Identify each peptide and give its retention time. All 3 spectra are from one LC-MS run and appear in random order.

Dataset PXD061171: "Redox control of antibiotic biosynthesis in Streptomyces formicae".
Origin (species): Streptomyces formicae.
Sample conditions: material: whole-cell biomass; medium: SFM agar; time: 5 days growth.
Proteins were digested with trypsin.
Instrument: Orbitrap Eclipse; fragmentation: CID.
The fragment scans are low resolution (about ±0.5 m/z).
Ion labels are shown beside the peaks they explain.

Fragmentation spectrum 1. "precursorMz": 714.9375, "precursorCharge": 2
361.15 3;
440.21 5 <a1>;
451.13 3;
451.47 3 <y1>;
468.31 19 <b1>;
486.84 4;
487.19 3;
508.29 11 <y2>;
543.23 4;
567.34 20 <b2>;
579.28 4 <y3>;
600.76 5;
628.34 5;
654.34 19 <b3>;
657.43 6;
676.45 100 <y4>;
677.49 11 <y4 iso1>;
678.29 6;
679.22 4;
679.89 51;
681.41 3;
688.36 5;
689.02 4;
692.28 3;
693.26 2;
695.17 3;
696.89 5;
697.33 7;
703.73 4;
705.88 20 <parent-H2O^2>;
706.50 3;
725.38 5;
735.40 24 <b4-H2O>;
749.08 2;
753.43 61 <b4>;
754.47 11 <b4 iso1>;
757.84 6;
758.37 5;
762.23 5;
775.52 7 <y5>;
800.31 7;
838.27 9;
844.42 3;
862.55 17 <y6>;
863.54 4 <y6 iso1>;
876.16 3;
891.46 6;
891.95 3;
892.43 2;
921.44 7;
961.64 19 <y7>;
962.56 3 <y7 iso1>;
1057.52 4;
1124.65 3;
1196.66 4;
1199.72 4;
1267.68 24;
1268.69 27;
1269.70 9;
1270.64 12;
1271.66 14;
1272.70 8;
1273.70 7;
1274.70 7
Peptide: [TMTpro]-YVSVPAGK[TMTpro]
Confidence: very strong
tR = 60.6 min

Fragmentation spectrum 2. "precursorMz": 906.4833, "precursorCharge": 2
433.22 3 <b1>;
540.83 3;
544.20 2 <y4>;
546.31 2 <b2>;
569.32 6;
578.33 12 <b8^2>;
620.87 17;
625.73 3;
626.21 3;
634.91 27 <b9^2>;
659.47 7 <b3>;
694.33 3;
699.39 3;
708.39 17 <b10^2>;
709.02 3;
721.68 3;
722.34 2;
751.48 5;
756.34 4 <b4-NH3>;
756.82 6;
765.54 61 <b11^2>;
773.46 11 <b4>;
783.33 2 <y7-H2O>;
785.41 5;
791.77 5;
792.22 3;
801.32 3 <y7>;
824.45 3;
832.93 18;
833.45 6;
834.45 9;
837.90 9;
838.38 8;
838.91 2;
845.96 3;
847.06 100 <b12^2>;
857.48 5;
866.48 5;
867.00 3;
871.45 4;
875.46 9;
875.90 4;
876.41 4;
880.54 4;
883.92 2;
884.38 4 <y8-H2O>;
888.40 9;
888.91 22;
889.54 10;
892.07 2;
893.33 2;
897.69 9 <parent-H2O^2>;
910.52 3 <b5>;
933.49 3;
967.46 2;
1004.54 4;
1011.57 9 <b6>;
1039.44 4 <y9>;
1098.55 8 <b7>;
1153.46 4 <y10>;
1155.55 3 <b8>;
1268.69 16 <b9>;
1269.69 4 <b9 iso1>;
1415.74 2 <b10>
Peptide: [TMTpro]-QLLNHTSGIFNYT
Confidence: very strong
tR = 79.5 min

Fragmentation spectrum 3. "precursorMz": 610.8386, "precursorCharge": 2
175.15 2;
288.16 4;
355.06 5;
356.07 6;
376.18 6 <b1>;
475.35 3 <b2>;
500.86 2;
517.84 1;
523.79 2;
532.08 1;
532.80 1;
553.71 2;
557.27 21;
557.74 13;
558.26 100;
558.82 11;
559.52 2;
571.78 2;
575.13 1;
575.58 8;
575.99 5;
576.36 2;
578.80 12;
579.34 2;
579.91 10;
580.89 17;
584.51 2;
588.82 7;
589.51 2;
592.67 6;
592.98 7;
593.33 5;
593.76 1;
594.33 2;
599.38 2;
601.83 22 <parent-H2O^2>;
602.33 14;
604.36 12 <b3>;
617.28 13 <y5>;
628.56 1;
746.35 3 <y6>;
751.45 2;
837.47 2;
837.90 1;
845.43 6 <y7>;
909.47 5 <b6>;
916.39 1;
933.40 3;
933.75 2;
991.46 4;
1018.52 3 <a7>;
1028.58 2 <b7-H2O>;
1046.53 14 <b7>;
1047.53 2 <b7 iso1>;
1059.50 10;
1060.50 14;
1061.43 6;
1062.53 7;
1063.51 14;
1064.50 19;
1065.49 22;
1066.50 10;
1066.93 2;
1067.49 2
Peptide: [TMTpro]-AVEFGTHR
Confidence: very strong
tR = 47.3 min